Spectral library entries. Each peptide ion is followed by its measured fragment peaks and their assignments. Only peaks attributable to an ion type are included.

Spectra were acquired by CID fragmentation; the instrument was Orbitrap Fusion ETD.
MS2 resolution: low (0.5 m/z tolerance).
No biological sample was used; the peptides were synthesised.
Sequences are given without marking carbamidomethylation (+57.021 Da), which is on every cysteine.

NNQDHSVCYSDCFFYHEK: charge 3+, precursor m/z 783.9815
515.76	94	y7++
576.29	73	y4
616.93	42	y9++
698.50	42	y10++
723.37	100	y5
724.37	49	y5 M+1
746.32	81	y17+++
769.48	43	y11-H2O++
870.45	77	y6
955.44	45	b8
997.59	80	y15++
1030.45	72	y7
1038.02	59	b16++
1061.66	41	y16++
1102.58	49	b17++
1232.44	43	y9
Match confidence: almost certain, 99%